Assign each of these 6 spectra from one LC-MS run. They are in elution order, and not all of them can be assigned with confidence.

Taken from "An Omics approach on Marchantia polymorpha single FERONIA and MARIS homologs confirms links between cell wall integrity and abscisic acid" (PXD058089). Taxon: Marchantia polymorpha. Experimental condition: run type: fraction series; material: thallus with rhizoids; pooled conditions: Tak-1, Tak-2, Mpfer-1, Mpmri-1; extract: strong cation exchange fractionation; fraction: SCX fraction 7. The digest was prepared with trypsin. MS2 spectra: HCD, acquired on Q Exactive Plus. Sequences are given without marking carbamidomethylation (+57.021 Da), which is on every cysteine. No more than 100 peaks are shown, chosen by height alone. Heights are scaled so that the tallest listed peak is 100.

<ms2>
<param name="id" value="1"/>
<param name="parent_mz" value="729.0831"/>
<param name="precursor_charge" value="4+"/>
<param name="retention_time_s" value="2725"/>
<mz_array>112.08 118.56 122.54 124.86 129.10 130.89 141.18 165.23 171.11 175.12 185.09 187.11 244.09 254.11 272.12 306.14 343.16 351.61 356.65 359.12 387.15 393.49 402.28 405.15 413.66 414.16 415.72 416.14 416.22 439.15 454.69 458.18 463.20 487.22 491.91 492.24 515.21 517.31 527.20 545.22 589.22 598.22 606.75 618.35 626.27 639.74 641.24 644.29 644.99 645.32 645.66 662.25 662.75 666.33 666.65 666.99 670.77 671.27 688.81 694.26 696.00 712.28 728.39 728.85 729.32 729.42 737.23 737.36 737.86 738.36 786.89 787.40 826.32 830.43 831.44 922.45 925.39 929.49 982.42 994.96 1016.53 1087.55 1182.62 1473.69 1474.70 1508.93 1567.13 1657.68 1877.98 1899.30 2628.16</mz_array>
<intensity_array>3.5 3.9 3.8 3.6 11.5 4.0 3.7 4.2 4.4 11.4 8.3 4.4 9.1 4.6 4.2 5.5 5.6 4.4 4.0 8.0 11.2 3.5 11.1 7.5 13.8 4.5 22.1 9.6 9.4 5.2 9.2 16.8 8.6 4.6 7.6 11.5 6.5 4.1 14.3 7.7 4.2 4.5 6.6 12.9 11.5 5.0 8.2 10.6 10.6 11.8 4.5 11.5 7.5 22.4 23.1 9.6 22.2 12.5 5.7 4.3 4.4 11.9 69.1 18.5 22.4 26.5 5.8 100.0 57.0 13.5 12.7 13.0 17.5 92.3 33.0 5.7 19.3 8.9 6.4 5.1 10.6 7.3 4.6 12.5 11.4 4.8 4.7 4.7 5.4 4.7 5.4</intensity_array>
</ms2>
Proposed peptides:
1. NM[Oxidation]HQNANVGDNEVPSSDASVPDTDVKR with an M+1 precursor	probable
2. NMH[Oxidation]QNANVGDNEVPSSDASVPDTDVKR with an M+1 precursor	unlikely
Explained intensity: 65%
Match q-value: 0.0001
Order taken from the database: N1-Q4, D10-E12, P14-D17, P21-D22, V25-K26
Fragment annotation, assuming the first: 175.12 y1 | 402.28 y3 | 517.31 y4 | 618.35 y5 | 830.43 y7 | 415.72 y7 2+ | 929.49 y8 | 1016.53 y9 | 1087.55 y10 | 1473.69 y14 | 737.36 y14 2+ | 491.91 y14 3+ | 786.89 y15 2+ | 527.20 b4 | 641.24 b5 | 712.28 b6 | 356.65 b6 2+ | 826.32 b7 | 413.66 b7 2+ | 925.39 b8 | 463.20 b8 2+ | 982.42 b9 | 670.77 b12 2+ | 694.26 b6-H2O | 405.15 b7-NH3 2+ | 454.69 b8-NH3 2+ | 662.25 b12-NH3 2+ | 185.09 internal PS | 187.11 internal SV | 244.09 internal NE | 272.12 internal VGD | 343.16 internal NEV | 359.12 internal DNE | 387.15 internal PSSD | 416.14 internal GDNE | 458.18 internal DNEV | 545.22 internal PSSDAS | 414.16 b7 2+ isotope | 416.22 y7 2+ isotope | 492.24 y14 3+ isotope | 662.75 b12-NH3 2+ isotope | 671.27 b12 2+ isotope | 737.86 y14 2+ isotope | 738.36 y14 2+ 2nd isotope | 787.40 y15 2+ isotope | 831.44 y7 isotope | 1474.70 y14 isotope

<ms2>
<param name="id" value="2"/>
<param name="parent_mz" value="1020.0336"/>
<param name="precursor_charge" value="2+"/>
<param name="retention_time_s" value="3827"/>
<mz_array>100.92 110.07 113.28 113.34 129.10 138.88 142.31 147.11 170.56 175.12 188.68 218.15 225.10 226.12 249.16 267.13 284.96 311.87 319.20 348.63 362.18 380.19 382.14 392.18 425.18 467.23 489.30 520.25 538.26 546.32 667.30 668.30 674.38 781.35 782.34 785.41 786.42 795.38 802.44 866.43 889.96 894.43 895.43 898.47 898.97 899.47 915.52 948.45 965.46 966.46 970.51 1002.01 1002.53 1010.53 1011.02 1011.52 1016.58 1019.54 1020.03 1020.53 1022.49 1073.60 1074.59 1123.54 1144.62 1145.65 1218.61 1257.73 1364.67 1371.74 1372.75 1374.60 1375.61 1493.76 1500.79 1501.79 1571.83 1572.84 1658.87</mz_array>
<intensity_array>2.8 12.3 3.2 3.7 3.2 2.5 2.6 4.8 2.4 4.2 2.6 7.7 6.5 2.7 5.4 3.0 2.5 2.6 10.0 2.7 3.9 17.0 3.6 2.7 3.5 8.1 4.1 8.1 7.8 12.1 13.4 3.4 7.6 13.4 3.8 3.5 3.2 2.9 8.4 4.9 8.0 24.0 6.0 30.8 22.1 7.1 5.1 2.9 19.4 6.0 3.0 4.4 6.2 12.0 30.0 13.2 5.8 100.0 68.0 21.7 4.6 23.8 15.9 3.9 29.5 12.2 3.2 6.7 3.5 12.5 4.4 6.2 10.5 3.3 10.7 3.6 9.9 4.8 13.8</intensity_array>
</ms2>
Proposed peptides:
1. LEHSAENLAGTIQQGGLTAK with an M+1 precursor	confident
Explained intensity: 86%
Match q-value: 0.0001
Order taken from the database: L1-E2, G16-L17
Fragment annotation: 147.11 y1 | 218.15 y2 | 319.20 y3 | 489.30 y5 | 546.32 y6 | 674.38 y7 | 802.44 y8 | 915.52 y9 | 1016.58 y10 | 1073.60 y11 | 1144.62 y12 | 1257.73 y13 | 1371.74 y14 | 1500.79 y15 | 1571.83 y16 | 1658.87 y17 | 898.47 y18 2+ | 380.19 b3 | 467.23 b4 | 538.26 b5 | 667.30 b6 | 781.35 b7 | 894.43 b8 | 965.46 b9 | 1022.49 b10 | 1123.54 b11 | 1364.67 b13 | 129.10 y1-H2O | 785.41 y8-NH3 | 889.96 y18-NH3 2+ | 362.18 b3-H2O | 520.25 b5-H2O | 948.45 b9-NH3 | 1218.61 b12-H2O | 795.38 b16-NH3 2+ | 866.43 a8 | 1010.53 prec-H2O 2+ | 1011.02 prec-NH3 2+ | 1019.54 prec 2+ | 225.10 internal HS | 425.18 internal EHSA | 110.07 imm H | 782.34 b7 isotope | 786.42 y8-NH3 isotope | 895.43 b8 isotope | 898.97 y18 2+ isotope | 899.47 y18 2+ 2nd isotope | 966.46 b9 isotope | 1011.52 prec-NH3 2+ isotope | 1020.03 prec 2+ isotope | 1020.53 prec 2+ 2nd isotope | 1372.75 y14 isotope | 1501.79 y15 isotope | 1572.84 y16 isotope

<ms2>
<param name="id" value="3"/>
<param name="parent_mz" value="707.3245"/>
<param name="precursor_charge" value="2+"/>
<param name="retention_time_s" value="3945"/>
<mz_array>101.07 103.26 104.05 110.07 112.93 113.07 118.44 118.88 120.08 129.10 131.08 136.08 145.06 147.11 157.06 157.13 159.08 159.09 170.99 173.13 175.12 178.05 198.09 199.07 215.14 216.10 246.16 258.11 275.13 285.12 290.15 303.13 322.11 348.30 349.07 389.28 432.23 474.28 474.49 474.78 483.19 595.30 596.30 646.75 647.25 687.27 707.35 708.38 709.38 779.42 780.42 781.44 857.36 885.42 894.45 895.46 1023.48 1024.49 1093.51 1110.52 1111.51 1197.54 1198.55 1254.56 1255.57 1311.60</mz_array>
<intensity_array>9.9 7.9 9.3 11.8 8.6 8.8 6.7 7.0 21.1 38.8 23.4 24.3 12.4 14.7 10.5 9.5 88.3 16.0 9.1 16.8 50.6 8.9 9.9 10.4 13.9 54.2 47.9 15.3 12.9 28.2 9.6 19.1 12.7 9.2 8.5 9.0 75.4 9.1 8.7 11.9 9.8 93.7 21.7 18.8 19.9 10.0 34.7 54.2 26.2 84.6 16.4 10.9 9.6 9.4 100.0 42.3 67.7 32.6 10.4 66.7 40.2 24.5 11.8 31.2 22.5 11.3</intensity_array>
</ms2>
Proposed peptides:
1. TGGSSEDALYWAR with an M+1 precursor	confident
Explained intensity: 68%
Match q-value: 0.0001
Order taken from the database: A8-L9
Fragment annotation: 175.12 y1 | 246.16 y2 | 432.23 y3 | 595.30 y4 | 779.42 y6 | 894.45 y7 | 1023.48 y8 | 1110.52 y9 | 1197.54 y10 | 1254.56 y11 | 1311.60 y12 | 159.08 b2 | 216.10 b3 | 303.13 b4 | 198.09 b3-H2O | 285.12 b4-H2O | 131.08 a2 | 275.13 a4 | 145.06 internal GS | 136.08 imm Y | 159.09 imm W | 596.30 y4 isotope | 780.42 y6 isotope | 895.46 y7 isotope | 1024.49 y8 isotope | 1111.51 y9 isotope | 1198.55 y10 isotope | 1255.57 y11 isotope

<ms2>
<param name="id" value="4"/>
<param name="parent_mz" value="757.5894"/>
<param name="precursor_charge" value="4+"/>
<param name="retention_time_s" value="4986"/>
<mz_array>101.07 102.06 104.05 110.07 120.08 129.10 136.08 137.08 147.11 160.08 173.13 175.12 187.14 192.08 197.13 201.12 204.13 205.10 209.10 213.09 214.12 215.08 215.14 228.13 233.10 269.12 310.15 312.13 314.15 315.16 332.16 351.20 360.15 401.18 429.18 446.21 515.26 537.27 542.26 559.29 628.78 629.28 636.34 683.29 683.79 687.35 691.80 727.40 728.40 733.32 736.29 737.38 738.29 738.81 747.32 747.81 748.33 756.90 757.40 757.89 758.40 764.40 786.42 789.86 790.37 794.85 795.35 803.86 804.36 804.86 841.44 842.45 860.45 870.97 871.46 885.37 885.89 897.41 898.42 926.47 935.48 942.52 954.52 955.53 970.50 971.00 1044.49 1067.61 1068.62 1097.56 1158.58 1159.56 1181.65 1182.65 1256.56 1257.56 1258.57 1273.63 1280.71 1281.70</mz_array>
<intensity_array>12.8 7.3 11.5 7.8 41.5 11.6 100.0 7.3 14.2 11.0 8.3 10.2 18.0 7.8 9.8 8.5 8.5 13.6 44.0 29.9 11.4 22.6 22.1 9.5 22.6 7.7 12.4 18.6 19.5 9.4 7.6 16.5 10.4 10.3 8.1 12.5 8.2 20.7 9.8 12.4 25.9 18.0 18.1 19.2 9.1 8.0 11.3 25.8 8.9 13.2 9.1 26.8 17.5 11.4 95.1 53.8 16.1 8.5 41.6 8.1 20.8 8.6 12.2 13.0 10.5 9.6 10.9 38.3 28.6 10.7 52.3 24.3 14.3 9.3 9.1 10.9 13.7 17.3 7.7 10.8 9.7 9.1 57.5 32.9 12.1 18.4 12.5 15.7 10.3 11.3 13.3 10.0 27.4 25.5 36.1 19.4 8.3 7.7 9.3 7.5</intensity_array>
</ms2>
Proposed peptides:
1. AHTYLGDPDHEEQIYPDFCTVADGFK with an M+2 precursor	confident
Explained intensity: 44%
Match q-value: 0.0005
Order taken from the database: A1-H2, Y4-E12, P16-D17, A22-D23, G24-F25
Fragment annotation: 147.11 y1 | 351.20 y3 | 537.27 y5 | 636.34 y6 | 737.38 y7 | 897.41 y8 | 1044.49 y9 | 1256.56 y11 | 628.78 y11 2+ | 209.10 b2 | 310.15 b3 | 683.29 b12 2+ | 747.32 b13 2+ | 803.86 b14 2+ | 129.10 y1-H2O | 738.81 b13-NH3 2+ | 794.85 b14-H2O 2+ | 795.35 b14-NH3 2+ | 360.15 internal PDF | 515.26 internal HTYL | 736.29 internal PDHEEQ | 101.07 imm Q | 102.06 imm E | 110.07 imm H | 120.08 imm F | 136.08 imm Y | 137.08 imm Y isotope | 629.28 y11 2+ isotope | 683.79 b12 2+ isotope | 747.81 b13 2+ isotope | 804.36 b14 2+ isotope | 804.86 b14 2+ 2nd isotope | 1257.56 y11 isotope | 1258.57 y11 2nd isotope

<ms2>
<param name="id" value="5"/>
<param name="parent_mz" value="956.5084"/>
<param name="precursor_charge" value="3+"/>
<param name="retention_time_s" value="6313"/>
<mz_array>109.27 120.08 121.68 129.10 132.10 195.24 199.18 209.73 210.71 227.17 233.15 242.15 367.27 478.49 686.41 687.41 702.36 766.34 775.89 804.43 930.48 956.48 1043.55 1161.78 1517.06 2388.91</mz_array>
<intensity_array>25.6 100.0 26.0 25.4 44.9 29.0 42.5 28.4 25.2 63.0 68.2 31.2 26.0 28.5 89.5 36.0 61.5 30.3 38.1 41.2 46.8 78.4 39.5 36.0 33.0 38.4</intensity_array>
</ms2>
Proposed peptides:
1. IIYGGDLAEFLQTFAAIIEDPKDLTL with an M+1 precursor	possible
Fragment annotation: 132.10 y1 | 233.15 y2 | 686.41 y6 | 930.48 y8 | 1043.55 y9 | 227.17 b2 | 199.18 a2 | 120.08 imm F | 687.41 y6 isotope

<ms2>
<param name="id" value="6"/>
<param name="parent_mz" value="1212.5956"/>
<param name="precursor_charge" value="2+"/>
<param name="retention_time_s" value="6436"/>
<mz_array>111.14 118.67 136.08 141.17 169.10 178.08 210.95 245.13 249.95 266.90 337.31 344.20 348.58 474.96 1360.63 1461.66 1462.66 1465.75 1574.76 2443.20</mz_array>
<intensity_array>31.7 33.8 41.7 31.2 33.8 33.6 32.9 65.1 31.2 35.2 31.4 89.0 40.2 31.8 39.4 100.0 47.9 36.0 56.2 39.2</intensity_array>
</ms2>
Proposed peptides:
1. MLVYQDVITGDELLSDSFSYK with an M+1 precursor	probable
Explained intensity: 50%
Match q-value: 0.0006
Order taken from the database: M1-L2, Y4-V7, G10-K21
Fragment annotation: 1360.63 y12 | 1461.66 y13 | 1574.76 y14 | 245.13 b2 | 344.20 b3 | 136.08 imm Y | 1462.66 y13 isotope